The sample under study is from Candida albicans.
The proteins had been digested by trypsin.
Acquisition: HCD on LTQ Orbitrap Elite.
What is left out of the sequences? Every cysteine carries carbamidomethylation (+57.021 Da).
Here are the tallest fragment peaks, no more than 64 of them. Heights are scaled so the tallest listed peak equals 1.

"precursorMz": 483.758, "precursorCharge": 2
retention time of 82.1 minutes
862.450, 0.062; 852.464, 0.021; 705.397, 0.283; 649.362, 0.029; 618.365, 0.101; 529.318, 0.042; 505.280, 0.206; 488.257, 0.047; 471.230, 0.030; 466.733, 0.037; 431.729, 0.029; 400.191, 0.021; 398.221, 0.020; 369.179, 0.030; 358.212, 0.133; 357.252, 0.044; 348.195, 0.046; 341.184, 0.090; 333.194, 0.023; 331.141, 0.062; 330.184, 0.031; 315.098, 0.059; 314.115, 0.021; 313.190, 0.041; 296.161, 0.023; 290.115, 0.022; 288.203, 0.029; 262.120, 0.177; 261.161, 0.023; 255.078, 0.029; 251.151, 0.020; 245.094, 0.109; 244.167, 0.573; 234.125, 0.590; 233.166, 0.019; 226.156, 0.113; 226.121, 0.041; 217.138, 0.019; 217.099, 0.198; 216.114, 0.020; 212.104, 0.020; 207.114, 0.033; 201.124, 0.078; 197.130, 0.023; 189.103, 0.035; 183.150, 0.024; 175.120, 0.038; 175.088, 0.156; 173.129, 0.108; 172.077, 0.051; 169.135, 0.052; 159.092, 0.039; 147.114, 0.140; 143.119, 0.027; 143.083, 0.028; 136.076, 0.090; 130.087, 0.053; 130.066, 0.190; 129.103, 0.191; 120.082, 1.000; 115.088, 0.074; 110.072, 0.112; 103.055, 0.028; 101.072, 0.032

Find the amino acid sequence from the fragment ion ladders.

Neutral mass 965.501 Da (precursor m/z 483.758, 2+).

From the C-terminus, the y series, with water plus one proton (19.018) as its origin:
y1 147.114: +128.096 = K
y2 244.167: +97.053 = P
y3 358.212: +114.045 = N
y4 505.280: +147.068 = F
y5 618.365: +113.085 = L/I
y6 705.397: +87.032 = S
y7 852.464: +147.067 = F
Difference between MH+ and the last y ion: 114.04 = N

The matched peptide is NFSIFNPK, calculated mass 965.497 Da. The mass differences alone cannot distinguish L from I.

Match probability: 0.99
Ions assigned: {"Imm-F": 120.082, "a2+": 234.125, "y2+": 244.167, "y6+": 705.397, "y4+": 505.280, "y1-H2O+": 129.103, "b2+": 262.120, "y1+": 147.114, "y3+": 358.212, "y2-H2O+": 226.156, "b2-NH3+": 245.094, "internal-SI-CO": 173.129, "y5+": 618.365, "y3-NH3+": 341.184, "internal-SI": 201.124, "b3-H2O+": 331.141, "y1-NH3+": 130.087, "y4-NH3+": 488.257, "internal-FSI": 348.195, "internal-FSI-H2O": 330.184, "internal-IF": 261.161, "y7+": 852.464, "internal-NP": 212.104, "internal-IF-CO": 233.166}